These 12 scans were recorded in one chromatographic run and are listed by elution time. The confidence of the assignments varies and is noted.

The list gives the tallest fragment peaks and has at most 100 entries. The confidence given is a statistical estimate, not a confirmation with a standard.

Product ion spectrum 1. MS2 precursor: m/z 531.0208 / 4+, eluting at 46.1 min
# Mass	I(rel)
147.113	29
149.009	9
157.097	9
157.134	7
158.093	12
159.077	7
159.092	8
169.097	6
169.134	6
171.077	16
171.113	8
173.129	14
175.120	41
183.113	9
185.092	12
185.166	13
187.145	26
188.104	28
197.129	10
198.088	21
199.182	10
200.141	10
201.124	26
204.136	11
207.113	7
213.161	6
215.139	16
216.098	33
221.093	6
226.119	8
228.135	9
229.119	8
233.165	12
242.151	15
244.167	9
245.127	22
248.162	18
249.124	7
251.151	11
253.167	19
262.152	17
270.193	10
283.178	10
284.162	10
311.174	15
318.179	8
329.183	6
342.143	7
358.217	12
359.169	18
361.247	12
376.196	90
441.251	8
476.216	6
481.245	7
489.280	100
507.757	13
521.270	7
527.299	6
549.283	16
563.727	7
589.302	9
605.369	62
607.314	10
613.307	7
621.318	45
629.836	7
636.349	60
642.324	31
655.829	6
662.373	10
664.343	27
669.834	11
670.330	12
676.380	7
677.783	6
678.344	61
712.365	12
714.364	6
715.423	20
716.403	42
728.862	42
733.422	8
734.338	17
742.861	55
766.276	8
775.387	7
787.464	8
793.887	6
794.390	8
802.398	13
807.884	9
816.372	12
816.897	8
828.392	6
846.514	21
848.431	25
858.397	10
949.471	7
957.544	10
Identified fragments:
* 175.120 = y1+
* 262.152 = y2+
* 376.196 = y3+
* 489.280 = y4+
* 636.349 = y5+
* 270.193 = b2+
* 527.299 = b4+
* 642.324 = b5+
* 858.397 = b7+
* 507.757 = b8++
* 621.318 = b10++
* 678.344 = b11++
* 742.861 = b12++
* 158.093 = y1-NH3+
* 245.127 = y2-NH3+
* 359.169 = y3-NH3+
* 253.167 = b2-NH3+
* 807.884 = b13-NH3++
Candidate sequences:
* LRQEDTDRLNNEFINSR picked at isotope +1 [99%]
PTMs: none

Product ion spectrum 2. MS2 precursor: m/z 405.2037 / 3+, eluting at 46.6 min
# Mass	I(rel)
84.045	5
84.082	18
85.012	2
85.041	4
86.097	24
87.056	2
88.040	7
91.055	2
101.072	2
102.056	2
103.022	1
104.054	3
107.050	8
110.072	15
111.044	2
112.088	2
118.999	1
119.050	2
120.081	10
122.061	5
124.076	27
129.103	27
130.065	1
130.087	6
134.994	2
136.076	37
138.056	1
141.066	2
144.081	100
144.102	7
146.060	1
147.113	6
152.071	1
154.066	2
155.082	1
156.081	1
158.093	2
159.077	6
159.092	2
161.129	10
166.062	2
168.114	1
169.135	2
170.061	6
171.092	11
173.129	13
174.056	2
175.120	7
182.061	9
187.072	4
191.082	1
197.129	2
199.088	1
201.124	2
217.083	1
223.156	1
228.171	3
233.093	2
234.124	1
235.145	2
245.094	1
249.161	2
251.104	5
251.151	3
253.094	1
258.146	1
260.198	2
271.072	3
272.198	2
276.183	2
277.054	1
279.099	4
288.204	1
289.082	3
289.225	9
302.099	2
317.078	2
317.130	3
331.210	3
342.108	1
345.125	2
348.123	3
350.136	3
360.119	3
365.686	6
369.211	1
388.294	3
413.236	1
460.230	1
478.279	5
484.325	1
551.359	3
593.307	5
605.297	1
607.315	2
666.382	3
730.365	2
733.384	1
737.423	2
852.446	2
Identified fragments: nothing assigned
Candidate sequences: no confident match

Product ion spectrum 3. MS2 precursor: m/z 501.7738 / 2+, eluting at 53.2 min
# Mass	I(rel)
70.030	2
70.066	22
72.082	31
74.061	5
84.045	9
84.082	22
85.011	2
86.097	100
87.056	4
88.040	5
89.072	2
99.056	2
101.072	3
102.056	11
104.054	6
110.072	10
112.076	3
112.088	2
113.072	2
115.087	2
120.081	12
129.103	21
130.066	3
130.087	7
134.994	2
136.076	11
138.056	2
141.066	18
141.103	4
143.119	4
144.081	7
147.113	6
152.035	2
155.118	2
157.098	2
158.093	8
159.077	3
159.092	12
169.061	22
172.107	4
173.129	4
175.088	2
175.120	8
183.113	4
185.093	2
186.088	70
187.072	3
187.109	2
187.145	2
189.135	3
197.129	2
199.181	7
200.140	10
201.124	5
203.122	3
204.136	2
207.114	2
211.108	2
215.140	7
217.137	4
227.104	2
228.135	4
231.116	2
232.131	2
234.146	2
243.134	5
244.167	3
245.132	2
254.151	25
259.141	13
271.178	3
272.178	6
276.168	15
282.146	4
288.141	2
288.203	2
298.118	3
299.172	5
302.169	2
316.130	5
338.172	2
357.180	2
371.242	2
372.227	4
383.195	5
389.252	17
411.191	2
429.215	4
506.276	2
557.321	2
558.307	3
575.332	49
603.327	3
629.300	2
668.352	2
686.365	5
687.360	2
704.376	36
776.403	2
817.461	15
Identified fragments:
* 189.135 = y1+
* 276.168 = y2+
* 389.252 = y3+
* 575.332 = y4+
* 704.376 = y5+
* 817.461 = y6+
* 186.088 = b2+
* 299.172 = b3+
* 172.107 = y1-NH3+
* 259.141 = y2-NH3+
* 371.242 = y3-H2O+
* 372.227 = y3-NH3+
* 557.321 = y4-H2O+
* 558.307 = y4-NH3+
* 686.365 = y5-H2O+
* 169.061 = b2-NH3+
* 282.146 = b3-NH3+
* 411.191 = b4-NH3+
* 158.093 = a2+
* 271.178 = a3+
* 173.129 = IS-CO internal
* 183.113 = IS-H2O internal
* 200.140 = NI-CO internal
* 201.124 = IS internal
* 215.140 = IE-CO internal
* 228.135 = NI internal
* 243.134 = IE internal
* 298.118 = EW-H2O internal
* 316.130 = EW internal
* 357.180 = NIE internal
* 429.215 = IEW internal
* 84.045 = imm. E-H2O
* 86.097 = imm. L/I
* 87.056 = imm. N
* 102.056 = imm. E
* 159.092 = imm. W
Candidate sequences:
* ANIEWISR(+14.02) [80%]
* none of these [20%]

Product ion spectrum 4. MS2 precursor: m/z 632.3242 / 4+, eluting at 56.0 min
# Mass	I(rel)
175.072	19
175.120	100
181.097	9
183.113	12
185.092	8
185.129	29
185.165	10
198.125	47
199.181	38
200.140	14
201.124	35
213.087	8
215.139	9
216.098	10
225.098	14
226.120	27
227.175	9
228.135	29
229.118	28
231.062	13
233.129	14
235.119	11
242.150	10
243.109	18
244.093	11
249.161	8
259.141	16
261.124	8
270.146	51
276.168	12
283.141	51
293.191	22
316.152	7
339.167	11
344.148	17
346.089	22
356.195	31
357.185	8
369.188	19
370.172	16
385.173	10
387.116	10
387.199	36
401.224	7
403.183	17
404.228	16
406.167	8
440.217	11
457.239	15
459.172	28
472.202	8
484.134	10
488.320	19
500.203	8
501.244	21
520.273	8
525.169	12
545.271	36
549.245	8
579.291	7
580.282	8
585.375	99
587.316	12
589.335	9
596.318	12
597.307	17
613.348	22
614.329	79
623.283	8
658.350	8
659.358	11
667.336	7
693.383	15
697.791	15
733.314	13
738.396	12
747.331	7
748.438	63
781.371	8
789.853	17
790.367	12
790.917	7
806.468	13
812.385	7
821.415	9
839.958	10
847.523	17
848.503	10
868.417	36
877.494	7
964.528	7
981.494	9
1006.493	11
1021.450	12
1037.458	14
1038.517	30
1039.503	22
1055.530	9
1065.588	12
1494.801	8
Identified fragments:
* 175.120 = y1+
* 488.320 = y4+
* 585.375 = y5+
* 293.191 = y5++
* 748.438 = y6+
* 1494.801 = y13+
* 185.129 = b2+
* 242.150 = b3+
* 789.853 = b15++
* 339.167 = b4-H2O+
* 440.217 = b5-H2O+
* 244.093 = AGD internal
* 549.245 = PHGEQ internal
Candidate sequences:
* IAGDTTGNYHPHGEQVVYPTLVR picked at isotope +2 [90%]
PTMs: none

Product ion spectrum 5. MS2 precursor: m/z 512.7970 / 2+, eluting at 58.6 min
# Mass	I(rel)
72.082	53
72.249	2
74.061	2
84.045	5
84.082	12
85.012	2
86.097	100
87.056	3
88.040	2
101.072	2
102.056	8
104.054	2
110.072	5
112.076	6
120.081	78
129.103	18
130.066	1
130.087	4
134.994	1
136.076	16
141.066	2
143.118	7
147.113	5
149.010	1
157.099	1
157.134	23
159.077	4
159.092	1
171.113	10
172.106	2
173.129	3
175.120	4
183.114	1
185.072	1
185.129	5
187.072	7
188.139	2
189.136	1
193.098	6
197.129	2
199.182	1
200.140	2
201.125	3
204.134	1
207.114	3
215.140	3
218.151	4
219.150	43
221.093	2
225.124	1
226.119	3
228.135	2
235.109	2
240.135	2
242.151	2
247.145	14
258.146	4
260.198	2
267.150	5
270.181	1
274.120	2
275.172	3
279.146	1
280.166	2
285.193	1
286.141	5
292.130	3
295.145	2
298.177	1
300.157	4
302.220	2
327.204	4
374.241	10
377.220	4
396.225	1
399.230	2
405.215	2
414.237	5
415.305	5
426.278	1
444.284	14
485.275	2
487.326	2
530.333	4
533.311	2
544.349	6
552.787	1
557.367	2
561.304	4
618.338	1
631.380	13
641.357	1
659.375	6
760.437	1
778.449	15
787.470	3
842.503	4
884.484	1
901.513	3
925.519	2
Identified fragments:
* 147.113 = y1+
* 218.151 = y2+
* 374.241 = y3+
* 487.326 = y4+
* 544.349 = y5+
* 631.380 = y6+
* 778.449 = y7+
* 925.519 = y8+
* 247.145 = b2+
* 129.103 = y1-H2O+
* 130.087 = y1-NH3+
* 200.140 = y2-H2O+
* 201.125 = y2-NH3+
* 760.437 = y7-H2O+
* 219.150 = a2+
* 143.118 = GL-CO internal
* 171.113 = GL internal
* 207.114 = FS-CO internal
* 228.135 = K(+27.99)A internal
* 235.109 = FS internal
* 240.135 = SGL-H2O internal
* 258.146 = SGL internal
* 267.150 = FF-CO internal
* 270.181 = LK(+27.99) internal
* 274.120 = FSG-H2O internal
* 292.130 = FSG internal
* 295.145 = FF internal
* 327.204 = GLK(+27.99) internal
* 405.215 = FSGL internal
* 414.237 = SGLK(+27.99) internal
* 72.082 = imm. V
* 84.082 = imm. K-NH3
* 86.097 = imm. L/I
* 120.081 = imm. F
Candidate sequences:
* VFFSGLK(+27.99)AK [90%]
PTMs: formylation on K7

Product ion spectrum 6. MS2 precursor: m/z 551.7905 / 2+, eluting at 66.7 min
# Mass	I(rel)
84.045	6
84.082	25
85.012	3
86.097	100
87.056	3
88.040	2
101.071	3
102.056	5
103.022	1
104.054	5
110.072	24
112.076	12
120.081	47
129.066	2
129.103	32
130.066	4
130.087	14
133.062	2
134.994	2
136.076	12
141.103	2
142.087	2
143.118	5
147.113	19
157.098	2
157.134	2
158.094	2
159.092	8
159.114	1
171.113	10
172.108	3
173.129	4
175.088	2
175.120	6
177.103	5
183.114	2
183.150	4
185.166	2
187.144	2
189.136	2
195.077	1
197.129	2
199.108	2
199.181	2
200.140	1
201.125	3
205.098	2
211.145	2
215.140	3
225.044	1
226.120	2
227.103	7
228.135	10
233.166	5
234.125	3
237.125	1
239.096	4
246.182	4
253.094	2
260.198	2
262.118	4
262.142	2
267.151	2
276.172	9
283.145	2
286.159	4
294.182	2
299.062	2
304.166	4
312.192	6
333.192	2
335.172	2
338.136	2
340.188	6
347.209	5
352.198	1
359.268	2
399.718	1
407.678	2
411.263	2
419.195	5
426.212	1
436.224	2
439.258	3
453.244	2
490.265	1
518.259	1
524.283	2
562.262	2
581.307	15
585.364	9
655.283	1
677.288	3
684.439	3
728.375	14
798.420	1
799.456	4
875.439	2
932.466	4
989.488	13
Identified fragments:
* 189.136 = y1+
* 352.198 = y2+
* 453.244 = y3+
* 524.283 = y4+
* 581.307 = y5+
* 728.375 = y6+
* 875.439 = y7+
* 932.466 = y8+
* 989.488 = y9+
* 171.113 = b2+
* 228.135 = b3+
* 172.108 = y1-NH3+
* 335.172 = y2-NH3+
* 436.224 = y3-NH3+
* 143.118 = a2+
* 200.140 = a3+
* 101.071 = GA-CO internal
* 129.066 = GA internal
* 177.103 = GF-CO internal
* 205.098 = GF internal
* 262.118 = GGF internal
* 86.097 = imm. L/I
* 120.081 = imm. F
* 136.076 = imm. Y
Candidate sequences:
* IGGFFGATYR(+14.02) [85%]
* none of these [15%]
PTMs: methylation on R10

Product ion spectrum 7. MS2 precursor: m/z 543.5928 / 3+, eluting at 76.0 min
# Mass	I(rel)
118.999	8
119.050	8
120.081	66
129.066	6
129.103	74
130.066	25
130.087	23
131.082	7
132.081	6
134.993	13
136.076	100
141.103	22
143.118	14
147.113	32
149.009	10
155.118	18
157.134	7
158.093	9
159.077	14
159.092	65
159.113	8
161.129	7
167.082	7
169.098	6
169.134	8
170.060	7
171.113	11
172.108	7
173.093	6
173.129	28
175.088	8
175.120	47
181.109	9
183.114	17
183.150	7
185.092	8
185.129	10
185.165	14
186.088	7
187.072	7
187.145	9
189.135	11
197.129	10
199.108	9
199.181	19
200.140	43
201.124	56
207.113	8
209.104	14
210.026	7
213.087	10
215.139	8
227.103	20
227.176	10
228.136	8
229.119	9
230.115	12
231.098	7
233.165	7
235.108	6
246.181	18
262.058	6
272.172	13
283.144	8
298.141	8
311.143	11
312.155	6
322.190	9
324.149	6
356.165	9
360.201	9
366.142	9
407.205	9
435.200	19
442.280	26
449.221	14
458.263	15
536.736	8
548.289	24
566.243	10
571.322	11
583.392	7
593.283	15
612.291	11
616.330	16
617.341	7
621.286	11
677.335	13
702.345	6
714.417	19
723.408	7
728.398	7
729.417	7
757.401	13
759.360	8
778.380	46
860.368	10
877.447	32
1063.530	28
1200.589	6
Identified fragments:
* 175.120 = y1+
* 449.221 = y3+
* 548.289 = y4+
* 677.335 = y5+
* 778.380 = y6+
* 877.447 = y7+
* 1063.530 = y8+
* 1200.589 = y9+
* 566.243 = b5+
* 158.093 = y1-NH3+
* 159.092 = imm. W
Candidate sequences:
* MPEAHWVTEVME(+14.02)R [80%]
* MPEAHWVTEVMER(+14.02) [5%]
* none of these [15%]

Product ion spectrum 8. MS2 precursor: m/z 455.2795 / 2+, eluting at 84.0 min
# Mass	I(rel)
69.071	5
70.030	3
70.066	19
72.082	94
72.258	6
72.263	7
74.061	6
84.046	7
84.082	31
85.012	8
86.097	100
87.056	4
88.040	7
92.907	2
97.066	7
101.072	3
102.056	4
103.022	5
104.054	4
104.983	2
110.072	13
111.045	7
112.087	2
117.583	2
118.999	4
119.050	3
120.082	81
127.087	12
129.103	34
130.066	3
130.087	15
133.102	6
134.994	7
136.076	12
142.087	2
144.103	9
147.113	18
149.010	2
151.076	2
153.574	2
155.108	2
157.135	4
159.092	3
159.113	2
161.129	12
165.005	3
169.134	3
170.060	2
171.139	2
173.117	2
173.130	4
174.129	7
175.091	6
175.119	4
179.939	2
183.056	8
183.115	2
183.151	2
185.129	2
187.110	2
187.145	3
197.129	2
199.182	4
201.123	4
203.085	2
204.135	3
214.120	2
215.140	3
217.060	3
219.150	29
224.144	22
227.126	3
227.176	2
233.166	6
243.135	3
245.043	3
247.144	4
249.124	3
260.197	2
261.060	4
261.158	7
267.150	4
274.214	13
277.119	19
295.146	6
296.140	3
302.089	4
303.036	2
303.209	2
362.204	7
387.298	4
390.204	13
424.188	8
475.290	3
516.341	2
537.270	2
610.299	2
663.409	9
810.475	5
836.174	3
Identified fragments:
* 147.113 = y1+
* 260.197 = y2+
* 516.341 = y4+
* 663.409 = y5+
* 810.475 = y6+
* 247.144 = b2+
* 537.270 = b4+
* 129.103 = y1-H2O+
* 130.087 = y1-NH3+
* 219.150 = a2+
* 199.182 = LL-CO internal
* 227.176 = LL internal
* 267.150 = FF-CO internal
* 295.146 = FF internal
* 72.082 = imm. V
* 84.082 = imm. K-NH3
* 86.097 = imm. L/I
* 120.082 = imm. F
Candidate sequences:
* VFFE(+14.02)LLK [35%]
* none of these [65%]

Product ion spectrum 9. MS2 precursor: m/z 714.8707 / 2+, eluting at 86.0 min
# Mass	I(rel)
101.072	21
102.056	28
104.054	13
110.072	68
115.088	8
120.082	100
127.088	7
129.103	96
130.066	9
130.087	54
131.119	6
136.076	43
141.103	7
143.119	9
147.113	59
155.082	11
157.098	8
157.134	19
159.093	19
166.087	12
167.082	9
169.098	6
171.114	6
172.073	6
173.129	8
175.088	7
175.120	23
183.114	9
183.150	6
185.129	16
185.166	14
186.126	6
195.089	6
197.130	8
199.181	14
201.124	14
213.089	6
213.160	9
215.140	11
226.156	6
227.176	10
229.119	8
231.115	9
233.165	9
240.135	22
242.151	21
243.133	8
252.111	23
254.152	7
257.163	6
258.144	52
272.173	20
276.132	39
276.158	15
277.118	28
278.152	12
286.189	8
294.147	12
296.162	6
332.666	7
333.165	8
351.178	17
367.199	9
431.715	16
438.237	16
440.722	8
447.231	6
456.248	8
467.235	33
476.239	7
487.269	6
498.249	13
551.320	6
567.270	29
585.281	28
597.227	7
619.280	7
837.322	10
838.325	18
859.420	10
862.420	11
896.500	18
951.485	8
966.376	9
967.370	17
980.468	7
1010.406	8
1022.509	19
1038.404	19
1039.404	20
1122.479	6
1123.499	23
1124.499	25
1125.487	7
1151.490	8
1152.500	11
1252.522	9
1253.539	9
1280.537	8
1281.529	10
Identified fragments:
* 166.087 = y1+
* 294.147 = y2+
* 252.111 = b2+
* 351.178 = b3+
* 498.249 = b4+
* 585.281 = b5+
* 440.722 = b8++
* 476.239 = b9++
* 1022.509 = b10+
* 277.118 = y2-NH3+
* 333.165 = b3-H2O+
* 567.270 = b5-H2O+
* 332.666 = b6-H2O++
* 862.420 = b8-H2O+
* 431.715 = b8-H2O++
* 467.235 = b9-H2O++
* 278.152 = PPT-H2O internal
* 296.162 = PPT internal
* 367.199 = PPTA internal
* 438.237 = PPTAA internal
* 551.320 = PPTAAL internal
* 101.072 = imm. Q
* 110.072 = imm. H
* 120.082 = imm. F
Candidate sequences:
* HNVFSPPTAALQF [99%]
PTMs: none

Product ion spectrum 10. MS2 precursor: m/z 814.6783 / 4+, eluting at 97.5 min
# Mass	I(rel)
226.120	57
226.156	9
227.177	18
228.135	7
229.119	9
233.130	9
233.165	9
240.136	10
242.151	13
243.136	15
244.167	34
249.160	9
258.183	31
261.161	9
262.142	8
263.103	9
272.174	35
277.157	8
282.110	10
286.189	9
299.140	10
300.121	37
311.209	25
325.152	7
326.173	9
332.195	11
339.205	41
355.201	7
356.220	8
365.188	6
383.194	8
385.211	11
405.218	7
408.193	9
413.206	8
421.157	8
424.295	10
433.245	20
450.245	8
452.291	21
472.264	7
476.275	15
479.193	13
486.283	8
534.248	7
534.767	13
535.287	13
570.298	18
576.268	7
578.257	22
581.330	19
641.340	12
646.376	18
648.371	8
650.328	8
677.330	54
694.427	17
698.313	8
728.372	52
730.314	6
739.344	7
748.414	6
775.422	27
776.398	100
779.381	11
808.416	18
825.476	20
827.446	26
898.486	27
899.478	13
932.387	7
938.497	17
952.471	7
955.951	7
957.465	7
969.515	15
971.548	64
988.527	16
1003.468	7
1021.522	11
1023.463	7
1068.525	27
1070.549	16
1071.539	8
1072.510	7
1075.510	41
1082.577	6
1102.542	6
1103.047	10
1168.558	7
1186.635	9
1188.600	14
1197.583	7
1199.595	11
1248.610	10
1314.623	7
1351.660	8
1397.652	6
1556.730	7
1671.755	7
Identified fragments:
* 332.195 = y4+
* 433.245 = y5+
* 570.298 = y6+
* 641.340 = y7+
* 728.372 = y8+
* 827.446 = y9+
* 898.486 = y10+
* 969.515 = y11+
* 1070.549 = y12+
* 1199.595 = y13+
* 1314.623 = y14+
* 1556.730 = y16+
* 1671.755 = y17+
* 1102.542 = y21++
* 227.177 = b2+
* 452.291 = b5+
* 405.218 = y9-H2O++
* 952.471 = y11-NH3+
* 955.951 = y19-NH3++
* 424.295 = a5+
* 1103.047 = y21++ M+1
Candidate sequences:
* LLPGALIELMYIQKN(+0.98)NQDETAAVSAHTGAGK picked at isotope +1 [50%]
* LLPGALIELMYIQKNN(+0.98)QDETAAVSAHTGAGK picked at isotope +1 [25%]
* LLPGALIELMYIQKNNQ(+0.98)DETAAVSAHTGAGK picked at isotope +1 [5%]
* LLPGALIELMYIQ(+0.98)KNNQDETAAVSAHTGAGK picked at isotope +1 [5%]

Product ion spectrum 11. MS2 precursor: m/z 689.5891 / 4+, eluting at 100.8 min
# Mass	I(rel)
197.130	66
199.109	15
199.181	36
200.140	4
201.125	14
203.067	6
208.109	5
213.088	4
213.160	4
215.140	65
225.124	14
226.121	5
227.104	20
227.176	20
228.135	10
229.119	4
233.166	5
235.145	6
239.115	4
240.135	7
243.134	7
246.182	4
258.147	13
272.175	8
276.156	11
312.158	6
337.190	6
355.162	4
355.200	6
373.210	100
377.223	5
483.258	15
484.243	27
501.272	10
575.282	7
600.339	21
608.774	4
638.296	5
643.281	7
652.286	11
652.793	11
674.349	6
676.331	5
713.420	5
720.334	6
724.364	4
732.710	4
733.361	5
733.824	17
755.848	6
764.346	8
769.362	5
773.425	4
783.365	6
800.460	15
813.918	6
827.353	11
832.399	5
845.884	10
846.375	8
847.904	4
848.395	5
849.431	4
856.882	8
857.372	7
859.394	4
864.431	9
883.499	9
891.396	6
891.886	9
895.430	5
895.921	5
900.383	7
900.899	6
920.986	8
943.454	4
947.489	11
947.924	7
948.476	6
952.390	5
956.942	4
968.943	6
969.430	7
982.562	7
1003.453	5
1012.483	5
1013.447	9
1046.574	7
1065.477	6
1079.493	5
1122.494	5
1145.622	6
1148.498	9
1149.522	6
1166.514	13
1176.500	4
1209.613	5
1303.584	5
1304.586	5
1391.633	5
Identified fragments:
* 276.156 = y2+
* 373.210 = y3+
* 501.272 = y4+
* 600.339 = y5+
* 713.420 = y6+
* 800.460 = y7+
* 947.489 = y8+
* 1046.574 = y9+
* 1209.613 = y10+
* 724.364 = y12++
* 243.134 = b2+
* 652.286 = b15+++
* 1304.586 = b21++
* 258.147 = y2-H2O+
* 355.200 = y3-H2O+
* 483.258 = y4-H2O+
* 484.243 = y4-NH3+
* 982.562 = y9-CH4SO+
* 1145.622 = y10-CH4SO+
* 225.124 = b2-H2O+
* 312.158 = b3-H2O+
* 827.353 = b7-H2O+
* 1013.447 = b8-H2O+
* 1176.500 = b9-H2O+
* 1391.633 = b11-NH3+
* 764.346 = b12-H2O++
* 845.884 = b13-H2O++
* 846.375 = b13-NH3++
* 895.430 = b14-H2O++
* 895.921 = b14-NH3++
* 968.943 = b15-H2O++
* 969.430 = b15-NH3++
* 215.140 = a2+
* 199.109 = PE-CO internal
* 200.140 = VQ-CO internal
* 201.125 = LS internal
* 203.067 = SD internal
* 213.160 = LV internal
* 226.121 = QP internal
* 227.104 = PE internal
* 228.135 = VQ internal
* 239.115 = TH internal
* 355.162 = QPE internal
Candidate sequences:
* ELSDDERWYLTHYVM(+15.99)SLVQPEK picked at isotope +1 [99%]
PTMs: oxidation on M15

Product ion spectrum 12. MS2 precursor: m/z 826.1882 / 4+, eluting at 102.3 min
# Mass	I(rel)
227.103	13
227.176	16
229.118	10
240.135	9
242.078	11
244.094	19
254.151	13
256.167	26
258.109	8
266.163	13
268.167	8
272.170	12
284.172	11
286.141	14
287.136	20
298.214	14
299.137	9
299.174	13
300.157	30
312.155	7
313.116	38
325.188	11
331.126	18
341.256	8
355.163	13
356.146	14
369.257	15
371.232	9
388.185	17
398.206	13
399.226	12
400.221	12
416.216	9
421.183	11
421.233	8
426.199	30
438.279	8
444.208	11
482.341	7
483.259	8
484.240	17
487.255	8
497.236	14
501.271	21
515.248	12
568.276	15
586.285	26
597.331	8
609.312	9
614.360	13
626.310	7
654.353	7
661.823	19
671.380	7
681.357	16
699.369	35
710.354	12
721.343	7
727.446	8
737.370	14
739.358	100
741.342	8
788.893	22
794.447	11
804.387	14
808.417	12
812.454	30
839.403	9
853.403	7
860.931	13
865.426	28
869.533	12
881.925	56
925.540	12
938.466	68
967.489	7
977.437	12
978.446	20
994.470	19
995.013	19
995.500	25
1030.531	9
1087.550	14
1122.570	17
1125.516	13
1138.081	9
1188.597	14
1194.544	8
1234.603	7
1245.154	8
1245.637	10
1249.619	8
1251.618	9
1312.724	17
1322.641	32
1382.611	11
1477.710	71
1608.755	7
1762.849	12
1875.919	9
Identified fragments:
* 284.172 = y2+
* 421.233 = y3+
* 609.312 = y5+
* 737.370 = y7+
* 808.417 = y8+
* 865.426 = y9+
* 994.470 = y10+
* 1122.570 = y11+
* 1251.618 = y12+
* 626.310 = y12++
* 1477.710 = y14+
* 739.358 = y14++
* 788.893 = y15++
* 1762.849 = y17+
* 881.925 = y17++
* 1875.919 = y18+
* 938.466 = y18++
* 995.013 = y19++
* 1030.531 = y20++
* 1087.550 = y21++
* 1138.081 = y22++
* 1188.597 = y23++
* 1245.154 = y24++
* 244.094 = b3+
* 331.126 = b4+
* 444.208 = b5+
* 515.248 = b6+
* 586.285 = b7+
* 699.369 = b8+
* 812.454 = b9+
* 925.540 = b10+
* 1312.724 = b14+
* 266.163 = y2-H2O+
* 977.437 = y10-NH3+
* 313.116 = b4-H2O+
* 426.199 = b5-H2O+
* 497.236 = b6-H2O+
* 568.276 = b7-H2O+
* 681.357 = b8-H2O+
* 794.447 = b9-H2O+
* 416.216 = a5+
* 487.255 = a6+
* 227.103 = PE internal
* 227.176 = LL internal
* 229.118 = EV internal
* 256.167 = IAA internal
* 258.109 = EGA internal
* 286.141 = GEV internal
* 287.136 = TNA internal
* 298.214 = ALL internal
* 299.174 = NAI internal
* 300.157 = IGE internal
* 356.146 = PEE internal
* 388.185 = TTNA internal
* 399.226 = IGEV internal
* 400.221 = TNAI internal
* 484.240 = PEEK internal
* 978.446 = y10-NH3+ M+1
Candidate sequences:
* N(+0.98)GASIAALLLTTNAIIGEVPEEKEGAGASTHKH picked at isotope +1 [90%]
PTMs: deamidation on N1

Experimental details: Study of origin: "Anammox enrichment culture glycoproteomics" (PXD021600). The study's record names Candidatus Kuenenia stuttgartensis and Candidatus Brocadia sapporoensis. The sample: material: enrichment culture biomass. Digested with trypsin. Note that the data were acquired on Q Exactive with HCD fragmentation.